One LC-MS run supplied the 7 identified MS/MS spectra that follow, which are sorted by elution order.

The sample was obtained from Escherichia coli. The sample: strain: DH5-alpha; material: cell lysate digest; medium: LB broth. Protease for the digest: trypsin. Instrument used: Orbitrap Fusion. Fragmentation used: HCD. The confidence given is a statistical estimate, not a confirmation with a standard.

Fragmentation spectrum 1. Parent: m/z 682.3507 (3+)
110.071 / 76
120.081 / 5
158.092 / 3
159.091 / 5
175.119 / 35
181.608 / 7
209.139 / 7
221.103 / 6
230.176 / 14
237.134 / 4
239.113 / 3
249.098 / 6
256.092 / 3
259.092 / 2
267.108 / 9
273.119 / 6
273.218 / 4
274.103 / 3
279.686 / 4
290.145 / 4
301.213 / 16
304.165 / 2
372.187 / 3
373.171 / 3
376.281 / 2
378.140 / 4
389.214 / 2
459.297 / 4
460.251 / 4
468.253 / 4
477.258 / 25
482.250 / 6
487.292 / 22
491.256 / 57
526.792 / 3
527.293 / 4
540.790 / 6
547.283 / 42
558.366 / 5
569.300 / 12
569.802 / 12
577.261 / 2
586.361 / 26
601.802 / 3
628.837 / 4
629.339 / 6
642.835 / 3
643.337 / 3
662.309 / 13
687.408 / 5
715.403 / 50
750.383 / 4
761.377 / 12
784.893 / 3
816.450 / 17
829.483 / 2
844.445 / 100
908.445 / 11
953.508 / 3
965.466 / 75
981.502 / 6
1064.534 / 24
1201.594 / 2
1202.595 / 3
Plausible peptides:
1. [TMT6plex]-AWVEEHVGFVDSAVDR - 99%
Assignments:
110.071 / 76 <immonium H>
120.081 / 5 <immonium F>
158.092 / 3 <y1-NH3>
159.091 / 5 <immonium W>
175.119 / 35 <y1>
181.608 / 7 <unknown>
209.139 / 7 <int. HV-CO>
221.103 / 6 <unknown>
230.176 / 14 <unknown>
237.134 / 4 <int. HV>
239.113 / 3 <int. EH-CO>
249.098 / 6 <int. EH-H2O>
256.092 / 3 <int. DSA-H2O>
259.092 / 2 <int. EE>
267.108 / 9 <int. EH>
273.119 / 6 <y2-NH3>
273.218 / 4 <unknown>
274.103 / 3 <int. DSA>
279.686 / 4 <unknown>
290.145 / 4 <y2>
301.213 / 16 <b1>
304.165 / 2 <int. VGF>
372.187 / 3 <y3-NH3>
373.171 / 3 <int. VDSA>
376.281 / 2 <unknown>
378.140 / 4 <unknown>
389.214 / 2 <y3>
459.297 / 4 <a2>
460.251 / 4 <y4>
468.253 / 4 <unknown>
477.258 / 25 <unknown>
482.250 / 6 <b6-H2O^2+>
487.292 / 22 <b2>
491.256 / 57 <b6^2+>
526.792 / 3 <unknown>
527.293 / 4 <unknown>
540.790 / 6 <b7^2+>
547.283 / 42 <y5>
558.366 / 5 <a3>
569.300 / 12 <b8^2+>
569.802 / 12 <b8^2+ M+1>
577.261 / 2 <unknown>
586.361 / 26 <b3>
601.802 / 3 <unknown>
628.837 / 4 <unknown>
629.339 / 6 <unknown>
642.835 / 3 <b9^2+>
643.337 / 3 <b9^2+ M+1>
662.309 / 13 <y6>
687.408 / 5 <unknown>
715.403 / 50 <b4>
750.383 / 4 <unknown>
761.377 / 12 <y7>
784.893 / 3 <unknown>
816.450 / 17 <a5>
829.483 / 2 <unknown>
844.445 / 100 <b5>
908.445 / 11 <y8>
953.508 / 3 <a6>
965.466 / 75 <y9>
981.502 / 6 <b6>
1064.534 / 24 <y10>
1201.594 / 2 <y11>
1202.595 / 3 <y11 M+1>

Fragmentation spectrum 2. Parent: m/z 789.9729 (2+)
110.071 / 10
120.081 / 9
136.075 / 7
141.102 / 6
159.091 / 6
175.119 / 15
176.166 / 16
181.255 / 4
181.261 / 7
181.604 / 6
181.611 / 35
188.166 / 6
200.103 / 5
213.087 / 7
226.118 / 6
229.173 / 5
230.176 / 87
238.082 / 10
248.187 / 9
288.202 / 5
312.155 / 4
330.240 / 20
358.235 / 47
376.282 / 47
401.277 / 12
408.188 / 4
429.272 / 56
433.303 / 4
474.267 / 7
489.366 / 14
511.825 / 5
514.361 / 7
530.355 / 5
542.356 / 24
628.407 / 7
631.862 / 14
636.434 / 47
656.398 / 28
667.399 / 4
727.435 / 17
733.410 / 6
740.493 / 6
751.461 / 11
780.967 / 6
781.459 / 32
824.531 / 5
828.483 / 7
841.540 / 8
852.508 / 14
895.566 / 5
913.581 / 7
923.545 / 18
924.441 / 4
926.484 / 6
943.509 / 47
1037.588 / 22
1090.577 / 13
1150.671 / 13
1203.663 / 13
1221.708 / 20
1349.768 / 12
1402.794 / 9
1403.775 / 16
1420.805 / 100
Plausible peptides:
1. [TMT6plex]-QALNATDFLK[TMT6plex] - 99%
Assignments:
110.071 / 10 <unknown>
120.081 / 9 <immonium F>
136.075 / 7 <unknown>
141.102 / 6 <unknown>
159.091 / 6 <unknown>
175.119 / 15 <unknown>
176.166 / 16 <unknown>
181.255 / 4 <unknown>
181.261 / 7 <unknown>
181.604 / 6 <unknown>
181.611 / 35 <unknown>
188.166 / 6 <unknown>
200.103 / 5 <unknown>
213.087 / 7 <unknown>
226.118 / 6 <unknown>
229.173 / 5 <unknown>
230.176 / 87 <unknown>
238.082 / 10 <unknown>
248.187 / 9 <unknown>
288.202 / 5 <unknown>
312.155 / 4 <unknown>
330.240 / 20 <a1>
358.235 / 47 <b1>
376.282 / 47 <y1>
401.277 / 12 <a2>
408.188 / 4 <unknown>
429.272 / 56 <b2>
433.303 / 4 <unknown>
474.267 / 7 <unknown>
489.366 / 14 <y2>
511.825 / 5 <unknown>
514.361 / 7 <a3>
530.355 / 5 <unknown>
542.356 / 24 <b3>
628.407 / 7 <a4>
631.862 / 14 <unknown>
636.434 / 47 <y3>
656.398 / 28 <b4>
667.399 / 4 <unknown>
727.435 / 17 <b5>
733.410 / 6 <unknown>
740.493 / 6 <unknown>
751.461 / 11 <y4>
780.967 / 6 <prec-H2O^2+>
781.459 / 32 <prec-NH3^2+>
824.531 / 5 <unknown>
828.483 / 7 <b6>
841.540 / 8 <unknown>
852.508 / 14 <y5>
895.566 / 5 <unknown>
913.581 / 7 <unknown>
923.545 / 18 <y6>
924.441 / 4 <unknown>
926.484 / 6 <b7-NH3>
943.509 / 47 <b7>
1037.588 / 22 <y7>
1090.577 / 13 <b8>
1150.671 / 13 <y8>
1203.663 / 13 <b9>
1221.708 / 20 <y9>
1349.768 / 12 <unknown>
1402.794 / 9 <unknown>
1403.775 / 16 <unknown>
1420.805 / 100 <unknown>

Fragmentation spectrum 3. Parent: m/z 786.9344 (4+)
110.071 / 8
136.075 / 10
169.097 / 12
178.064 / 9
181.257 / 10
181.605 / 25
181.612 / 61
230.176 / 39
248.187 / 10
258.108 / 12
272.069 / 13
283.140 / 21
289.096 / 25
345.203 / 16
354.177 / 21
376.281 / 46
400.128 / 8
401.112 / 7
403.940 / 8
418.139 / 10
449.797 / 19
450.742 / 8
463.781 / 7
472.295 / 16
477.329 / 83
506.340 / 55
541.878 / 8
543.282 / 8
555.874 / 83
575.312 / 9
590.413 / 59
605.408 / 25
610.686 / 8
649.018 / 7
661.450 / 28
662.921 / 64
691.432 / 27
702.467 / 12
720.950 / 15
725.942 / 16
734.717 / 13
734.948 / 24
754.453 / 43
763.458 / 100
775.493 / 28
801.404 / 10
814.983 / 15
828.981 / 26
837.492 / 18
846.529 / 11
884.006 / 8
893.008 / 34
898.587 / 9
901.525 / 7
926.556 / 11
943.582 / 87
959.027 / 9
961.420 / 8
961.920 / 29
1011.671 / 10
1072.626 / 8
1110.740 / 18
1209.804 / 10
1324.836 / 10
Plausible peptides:
1. [TMT6plex]-DK[TMT6plex]PVIVVDGSGMQC[Carbamidomethyl]QEPANALTK[TMT6plex] - 99%
Assignments:
110.071 / 8 <unknown>
136.075 / 10 <unknown>
169.097 / 12 <int. PA>
178.064 / 9 <unknown>
181.257 / 10 <unknown>
181.605 / 25 <unknown>
181.612 / 61 <unknown>
230.176 / 39 <unknown>
248.187 / 10 <unknown>
258.108 / 12 <unknown>
272.069 / 13 <unknown>
283.140 / 21 <unknown>
289.096 / 25 <unknown>
345.203 / 16 <b1>
354.177 / 21 <unknown>
376.281 / 46 <y1>
400.128 / 8 <unknown>
401.112 / 7 <unknown>
403.940 / 8 <unknown>
418.139 / 10 <unknown>
449.797 / 19 <b4^2+>
450.742 / 8 <unknown>
463.781 / 7 <y7-NH3^2+>
472.295 / 16 <y7^2+>
477.329 / 83 <y2>
506.340 / 55 <b5^2+>
541.878 / 8 <unknown>
543.282 / 8 <unknown>
555.874 / 83 <b6^2+>
575.312 / 9 <unknown>
590.413 / 59 <y3>
605.408 / 25 <b7^2+>
610.686 / 8 <unknown>
649.018 / 7 <unknown>
661.450 / 28 <y4>
662.921 / 64 <b8^2+>
691.432 / 27 <b9^2+>
702.467 / 12 <b2>
720.950 / 15 <unknown>
725.942 / 16 <b10-H2O^2+>
734.717 / 13 <unknown>
734.948 / 24 <b10^2+>
754.453 / 43 <b11-H2O^2+>
763.458 / 100 <b11^2+>
775.493 / 28 <y5>
801.404 / 10 <y12-H2O^2+>
814.983 / 15 <unknown>
828.981 / 26 <b12^2+>
837.492 / 18 <unknown>
846.529 / 11 <y6>
884.006 / 8 <b13-H2O^2+>
893.008 / 34 <b13^2+>
898.587 / 9 <b4>
901.525 / 7 <unknown>
926.556 / 11 <y7-NH3>
943.582 / 87 <y7>
959.027 / 9 <unknown>
961.420 / 8 <unknown>
961.920 / 29 <unknown>
1011.671 / 10 <b5>
1072.626 / 8 <y8>
1110.740 / 18 <b6>
1209.804 / 10 <b7>
1324.836 / 10 <b8>

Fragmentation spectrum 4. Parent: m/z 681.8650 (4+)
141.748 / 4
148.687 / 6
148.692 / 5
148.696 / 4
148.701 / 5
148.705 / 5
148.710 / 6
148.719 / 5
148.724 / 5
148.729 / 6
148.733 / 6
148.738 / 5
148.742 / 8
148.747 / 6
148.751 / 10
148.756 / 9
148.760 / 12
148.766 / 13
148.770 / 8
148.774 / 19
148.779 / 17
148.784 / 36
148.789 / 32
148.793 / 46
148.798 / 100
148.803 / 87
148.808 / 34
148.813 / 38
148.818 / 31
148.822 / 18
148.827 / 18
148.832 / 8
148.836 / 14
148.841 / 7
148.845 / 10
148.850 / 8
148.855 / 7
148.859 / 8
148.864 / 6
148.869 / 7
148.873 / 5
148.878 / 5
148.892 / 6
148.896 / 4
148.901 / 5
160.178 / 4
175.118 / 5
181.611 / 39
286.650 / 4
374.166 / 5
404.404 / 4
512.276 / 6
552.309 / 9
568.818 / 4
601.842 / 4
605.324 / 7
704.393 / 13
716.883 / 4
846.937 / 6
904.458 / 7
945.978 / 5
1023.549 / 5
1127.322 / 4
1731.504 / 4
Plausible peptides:
1. [TMT6plex]-QVSDGVAHIHASFNNTIVTITDR - 90%
Assignments:
141.748 / 4 <unknown>
148.687 / 6 <unknown>
148.692 / 5 <unknown>
148.696 / 4 <unknown>
148.701 / 5 <unknown>
148.705 / 5 <unknown>
148.710 / 6 <unknown>
148.719 / 5 <unknown>
148.724 / 5 <unknown>
148.729 / 6 <unknown>
148.733 / 6 <unknown>
148.738 / 5 <unknown>
148.742 / 8 <unknown>
148.747 / 6 <unknown>
148.751 / 10 <unknown>
148.756 / 9 <unknown>
148.760 / 12 <unknown>
148.766 / 13 <unknown>
148.770 / 8 <unknown>
148.774 / 19 <unknown>
148.779 / 17 <unknown>
148.784 / 36 <unknown>
148.789 / 32 <unknown>
148.793 / 46 <unknown>
148.798 / 100 <unknown>
148.803 / 87 <unknown>
148.808 / 34 <unknown>
148.813 / 38 <unknown>
148.818 / 31 <unknown>
148.822 / 18 <unknown>
148.827 / 18 <unknown>
148.832 / 8 <unknown>
148.836 / 14 <unknown>
148.841 / 7 <unknown>
148.845 / 10 <unknown>
148.850 / 8 <unknown>
148.855 / 7 <unknown>
148.859 / 8 <unknown>
148.864 / 6 <unknown>
148.869 / 7 <unknown>
148.873 / 5 <unknown>
148.878 / 5 <unknown>
148.892 / 6 <unknown>
148.896 / 4 <unknown>
148.901 / 5 <unknown>
160.178 / 4 <unknown>
175.118 / 5 <y1>
181.611 / 39 <unknown>
286.650 / 4 <unknown>
374.166 / 5 <y3-NH3>
404.404 / 4 <unknown>
512.276 / 6 <b8^2+>
552.309 / 9 <unknown>
568.818 / 4 <b9^2+>
601.842 / 4 <unknown>
605.324 / 7 <y5>
704.393 / 13 <y6>
716.883 / 4 <unknown>
846.937 / 6 <b14^2+>
904.458 / 7 <unknown>
945.978 / 5 <b16-NH3^2+>
1023.549 / 5 <b8>
1127.322 / 4 <unknown>
1731.504 / 4 <unknown>

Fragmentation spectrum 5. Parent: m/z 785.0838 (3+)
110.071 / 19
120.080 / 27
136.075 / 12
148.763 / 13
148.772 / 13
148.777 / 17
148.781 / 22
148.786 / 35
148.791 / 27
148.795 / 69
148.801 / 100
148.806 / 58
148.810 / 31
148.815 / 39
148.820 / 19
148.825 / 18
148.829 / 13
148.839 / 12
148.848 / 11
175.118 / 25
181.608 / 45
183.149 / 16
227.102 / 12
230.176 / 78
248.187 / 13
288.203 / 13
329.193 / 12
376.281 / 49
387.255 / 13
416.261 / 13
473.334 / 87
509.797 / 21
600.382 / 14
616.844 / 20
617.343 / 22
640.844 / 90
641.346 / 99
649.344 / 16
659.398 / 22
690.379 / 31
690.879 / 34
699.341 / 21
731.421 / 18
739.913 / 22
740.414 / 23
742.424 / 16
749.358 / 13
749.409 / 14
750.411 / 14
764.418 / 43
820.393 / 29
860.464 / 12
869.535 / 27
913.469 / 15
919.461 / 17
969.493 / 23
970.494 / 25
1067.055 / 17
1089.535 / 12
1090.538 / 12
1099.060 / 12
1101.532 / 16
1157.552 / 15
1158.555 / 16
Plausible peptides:
1. [TMT6plex]-YLQDYGMGPETPLGEPK[TMT6plex] - 90%
Assignments:
110.071 / 19 <unknown>
120.080 / 27 <unknown>
136.075 / 12 <immonium Y>
148.763 / 13 <unknown>
148.772 / 13 <unknown>
148.777 / 17 <unknown>
148.781 / 22 <unknown>
148.786 / 35 <unknown>
148.791 / 27 <unknown>
148.795 / 69 <unknown>
148.801 / 100 <unknown>
148.806 / 58 <unknown>
148.810 / 31 <unknown>
148.815 / 39 <unknown>
148.820 / 19 <unknown>
148.825 / 18 <unknown>
148.829 / 13 <unknown>
148.839 / 12 <unknown>
148.848 / 11 <unknown>
175.118 / 25 <unknown>
181.608 / 45 <unknown>
183.149 / 16 <unknown>
227.102 / 12 <unknown>
230.176 / 78 <unknown>
248.187 / 13 <unknown>
288.203 / 13 <unknown>
329.193 / 12 <unknown>
376.281 / 49 <y1>
387.255 / 13 <unknown>
416.261 / 13 <unknown>
473.334 / 87 <y2>
509.797 / 21 <unknown>
600.382 / 14 <unknown>
616.844 / 20 <unknown>
617.343 / 22 <unknown>
640.844 / 90 <unknown>
641.346 / 99 <unknown>
649.344 / 16 <unknown>
659.398 / 22 <y4>
690.379 / 31 <unknown>
690.879 / 34 <unknown>
699.341 / 21 <unknown>
731.421 / 18 <unknown>
739.913 / 22 <unknown>
740.414 / 23 <unknown>
742.424 / 16 <unknown>
749.358 / 13 <unknown>
749.409 / 14 <b4>
750.411 / 14 <unknown>
764.418 / 43 <unknown>
820.393 / 29 <unknown>
860.464 / 12 <unknown>
869.535 / 27 <y6>
913.469 / 15 <unknown>
919.461 / 17 <unknown>
969.493 / 23 <b6>
970.494 / 25 <b6 M+1>
1067.055 / 17 <unknown>
1089.535 / 12 <unknown>
1090.538 / 12 <unknown>
1099.060 / 12 <unknown>
1101.532 / 16 <unknown>
1157.552 / 15 <b8>
1158.555 / 16 <b8 M+1>

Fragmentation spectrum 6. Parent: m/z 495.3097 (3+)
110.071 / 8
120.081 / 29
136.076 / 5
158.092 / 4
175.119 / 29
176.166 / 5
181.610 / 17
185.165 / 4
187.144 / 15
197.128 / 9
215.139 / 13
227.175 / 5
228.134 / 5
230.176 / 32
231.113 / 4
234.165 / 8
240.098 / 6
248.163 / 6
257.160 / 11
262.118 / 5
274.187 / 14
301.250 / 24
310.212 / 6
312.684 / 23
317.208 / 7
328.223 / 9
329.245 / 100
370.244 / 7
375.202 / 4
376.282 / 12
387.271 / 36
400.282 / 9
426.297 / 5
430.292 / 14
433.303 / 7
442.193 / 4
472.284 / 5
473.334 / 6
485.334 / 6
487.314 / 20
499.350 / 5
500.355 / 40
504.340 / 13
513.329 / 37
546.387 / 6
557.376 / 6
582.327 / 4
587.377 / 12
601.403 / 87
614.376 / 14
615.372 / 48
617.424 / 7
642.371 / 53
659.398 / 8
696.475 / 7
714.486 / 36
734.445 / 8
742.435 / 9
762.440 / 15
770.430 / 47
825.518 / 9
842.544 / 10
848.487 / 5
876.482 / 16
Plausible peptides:
1. [TMT6plex]-VPSEQLTLLVR - 99%
Assignments:
110.071 / 8 <unknown>
120.081 / 29 <unknown>
136.076 / 5 <unknown>
158.092 / 4 <y1-NH3>
175.119 / 29 <y1>
176.166 / 5 <unknown>
181.610 / 17 <unknown>
185.165 / 4 <unknown>
187.144 / 15 <int. LT-CO>
197.128 / 9 <int. LT-H2O>
215.139 / 13 <int. LT>
227.175 / 5 <int. LL>
228.134 / 5 <unknown>
230.176 / 32 <unknown>
231.113 / 4 <unknown>
234.165 / 8 <unknown>
240.098 / 6 <unknown>
248.163 / 6 <unknown>
257.160 / 11 <y2-NH3>
262.118 / 5 <unknown>
274.187 / 14 <y2>
301.250 / 24 <unknown>
310.212 / 6 <int. LTL-H2O>
312.684 / 23 <unknown>
317.208 / 7 <unknown>
328.223 / 9 <int. LTL>
329.245 / 100 <unknown>
370.244 / 7 <y3-NH3>
375.202 / 4 <unknown>
376.282 / 12 <unknown>
387.271 / 36 <y3>
400.282 / 9 <unknown>
426.297 / 5 <unknown>
430.292 / 14 <unknown>
433.303 / 7 <unknown>
442.193 / 4 <int. PSEQ>
472.284 / 5 <unknown>
473.334 / 6 <unknown>
485.334 / 6 <unknown>
487.314 / 20 <unknown>
499.350 / 5 <unknown>
500.355 / 40 <y4>
504.340 / 13 <unknown>
513.329 / 37 <unknown>
546.387 / 6 <unknown>
557.376 / 6 <unknown>
582.327 / 4 <unknown>
587.377 / 12 <unknown>
601.403 / 87 <y5>
614.376 / 14 <unknown>
615.372 / 48 <unknown>
617.424 / 7 <unknown>
642.371 / 53 <b4>
659.398 / 8 <unknown>
696.475 / 7 <y6-H2O>
714.486 / 36 <y6>
734.445 / 8 <unknown>
742.435 / 9 <unknown>
762.440 / 15 <unknown>
770.430 / 47 <b5>
825.518 / 9 <y7-NH3>
842.544 / 10 <y7>
848.487 / 5 <unknown>
876.482 / 16 <unknown>

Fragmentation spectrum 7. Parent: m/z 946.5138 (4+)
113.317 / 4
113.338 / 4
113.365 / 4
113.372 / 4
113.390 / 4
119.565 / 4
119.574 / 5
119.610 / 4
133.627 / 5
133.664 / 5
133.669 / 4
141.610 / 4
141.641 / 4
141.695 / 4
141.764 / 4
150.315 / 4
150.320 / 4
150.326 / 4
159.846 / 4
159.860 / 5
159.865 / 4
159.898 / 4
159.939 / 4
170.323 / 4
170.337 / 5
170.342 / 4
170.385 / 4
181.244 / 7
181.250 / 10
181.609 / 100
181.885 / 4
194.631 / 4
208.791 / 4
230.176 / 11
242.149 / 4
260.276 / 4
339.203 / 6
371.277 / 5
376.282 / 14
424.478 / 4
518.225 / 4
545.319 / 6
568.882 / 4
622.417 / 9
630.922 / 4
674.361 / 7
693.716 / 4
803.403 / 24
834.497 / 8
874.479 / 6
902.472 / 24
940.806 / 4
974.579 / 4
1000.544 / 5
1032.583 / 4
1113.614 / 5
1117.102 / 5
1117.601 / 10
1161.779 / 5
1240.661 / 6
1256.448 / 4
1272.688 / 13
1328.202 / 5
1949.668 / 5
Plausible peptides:
1. [TMT6plex]-ESVEEVPLQPVNPHSANRPPVVSDAAPDFVK[TMT6plex] - 90%
Assignments:
113.317 / 4 <unknown>
113.338 / 4 <unknown>
113.365 / 4 <unknown>
113.372 / 4 <unknown>
113.390 / 4 <unknown>
119.565 / 4 <unknown>
119.574 / 5 <unknown>
119.610 / 4 <unknown>
133.627 / 5 <unknown>
133.664 / 5 <unknown>
133.669 / 4 <unknown>
141.610 / 4 <unknown>
141.641 / 4 <unknown>
141.695 / 4 <unknown>
141.764 / 4 <unknown>
150.315 / 4 <unknown>
150.320 / 4 <unknown>
150.326 / 4 <unknown>
159.846 / 4 <unknown>
159.860 / 5 <unknown>
159.865 / 4 <unknown>
159.898 / 4 <unknown>
159.939 / 4 <unknown>
170.323 / 4 <unknown>
170.337 / 5 <unknown>
170.342 / 4 <unknown>
170.385 / 4 <unknown>
181.244 / 7 <unknown>
181.250 / 10 <unknown>
181.609 / 100 <unknown>
181.885 / 4 <unknown>
194.631 / 4 <unknown>
208.791 / 4 <unknown>
230.176 / 11 <unknown>
242.149 / 4 <unknown>
260.276 / 4 <unknown>
339.203 / 6 <int. PLQ>
371.277 / 5 <unknown>
376.282 / 14 <y1>
424.478 / 4 <unknown>
518.225 / 4 <unknown>
545.319 / 6 <b3>
568.882 / 4 <unknown>
622.417 / 9 <y3>
630.922 / 4 <unknown>
674.361 / 7 <b4>
693.716 / 4 <unknown>
803.403 / 24 <b5>
834.497 / 8 <y5>
874.479 / 6 <a6>
902.472 / 24 <b6>
940.806 / 4 <unknown>
974.579 / 4 <unknown>
1000.544 / 5 <unknown>
1032.583 / 4 <unknown>
1113.614 / 5 <unknown>
1117.102 / 5 <y19^2+>
1117.601 / 10 <y19^2+ M+1>
1161.779 / 5 <unknown>
1240.661 / 6 <b9>
1256.448 / 4 <unknown>
1272.688 / 13 <unknown>
1328.202 / 5 <unknown>
1949.668 / 5 <unknown>